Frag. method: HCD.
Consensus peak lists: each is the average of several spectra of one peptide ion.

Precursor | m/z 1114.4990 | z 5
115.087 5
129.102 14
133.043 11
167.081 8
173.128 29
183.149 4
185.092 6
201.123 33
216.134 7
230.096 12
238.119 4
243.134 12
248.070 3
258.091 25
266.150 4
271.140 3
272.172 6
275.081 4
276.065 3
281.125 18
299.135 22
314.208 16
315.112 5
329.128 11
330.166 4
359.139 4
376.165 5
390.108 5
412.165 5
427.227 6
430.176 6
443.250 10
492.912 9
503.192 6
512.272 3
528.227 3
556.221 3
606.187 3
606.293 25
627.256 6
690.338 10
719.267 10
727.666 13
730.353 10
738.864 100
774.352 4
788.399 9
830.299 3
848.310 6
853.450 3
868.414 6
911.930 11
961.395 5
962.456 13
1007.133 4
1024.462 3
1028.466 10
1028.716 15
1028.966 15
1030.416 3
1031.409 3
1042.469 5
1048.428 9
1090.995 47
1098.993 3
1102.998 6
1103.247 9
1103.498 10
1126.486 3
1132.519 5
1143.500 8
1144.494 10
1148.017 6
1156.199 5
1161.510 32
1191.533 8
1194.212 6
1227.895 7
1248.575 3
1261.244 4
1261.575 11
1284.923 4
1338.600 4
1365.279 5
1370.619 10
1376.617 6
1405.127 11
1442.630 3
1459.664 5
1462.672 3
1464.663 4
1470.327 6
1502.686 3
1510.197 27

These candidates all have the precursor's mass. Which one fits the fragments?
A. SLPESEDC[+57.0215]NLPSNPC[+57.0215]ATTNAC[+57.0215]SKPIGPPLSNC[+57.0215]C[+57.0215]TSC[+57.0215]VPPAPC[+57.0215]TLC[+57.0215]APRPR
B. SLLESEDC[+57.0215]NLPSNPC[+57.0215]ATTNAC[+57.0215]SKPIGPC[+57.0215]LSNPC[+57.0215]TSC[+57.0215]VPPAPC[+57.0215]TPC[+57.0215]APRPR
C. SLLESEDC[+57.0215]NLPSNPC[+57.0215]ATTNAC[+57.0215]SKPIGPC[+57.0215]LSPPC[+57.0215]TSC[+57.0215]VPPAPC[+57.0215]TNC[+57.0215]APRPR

B; SLLESEDC[+57.0215]NLPSNPC[+57.0215]ATTNAC[+57.0215]SKPIGPC[+57.0215]LSNPC[+57.0215]TSC[+57.0215]VPPAPC[+57.0215]TPC[+57.0215]APRPR.

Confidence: very high
Fragment matches:
* 133.043 = imm. C(cam)
* 167.081 = internal PS-H2O
* 173.128 = a(2)
* 185.092 = internal PS
* 201.123 = b(2)
* 216.134 = internal SK
* 230.096 = internal PC[+57.0215]-CO
* 243.134 = internal LE
* 248.070 = internal C[+57.0215]S
* 258.091 = internal PC[+57.0215]
* 266.150 = internal PPA
* 272.172 = y(2)
* 275.081 = internal C[+57.0215]N
* 276.065 = internal DC[+57.0215]
* 281.125 = internal PSN-H2O
* 299.135 = internal PSN
* 314.208 = b(3)
* 315.112 = internal GPC[+57.0215]
* 329.128 = internal PC[+57.0215]A
* 330.166 = internal LES
* 359.139 = internal PC[+57.0215]T
* 376.165 = internal C[+57.0215]SK
* 390.108 = internal DC[+57.0215]N
* 427.227 = y(7)^2+
* 430.176 = internal PC[+57.0215]AT
* 443.250 = b(4)
* 492.912 = y(13)^3+
* 503.192 = internal DC[+57.0215]NL
* 512.272 = b(5)-H2O
* 556.221 = internal PSNPC[+57.0215]
* 606.293 = y(10)^2+
* 627.256 = internal PSNPC[+57.0215]A
* 690.338 = y(12)^2+
* 727.666 = y(19)^3+
* 730.353 = y(13)-NH3^2+
* 738.864 = y(13)^2+
* 774.352 = b(7)
* 788.399 = y(14)^2+
* 853.450 = y(7)
* 868.414 = y(15)^2+
* 911.930 = y(16)^2+
* 962.456 = y(17)^2+
* 1007.133 = y(27)^3+
* 1030.416 = b(9)-H2O
* 1031.409 = b(9)-NH3
* 1042.469 = y(18)^2+
* 1048.428 = b(9)
* 1090.995 = y(19)^2+
* 1143.500 = b(10)-H2O
* 1144.494 = b(10)-NH3
* 1148.017 = y(20)^2+
* 1161.510 = b(10)
* 1191.533 = y(21)^2+
* 1261.244 = y(34)^3+
* 1261.575 = y(34)^3+ 13C
* 1284.923 = y(35)^3+
* 1370.619 = y(37)^3+
* 1376.617 = y(24)^2+
* 1405.127 = y(25)^2+
* 1510.197 = y(27)^2+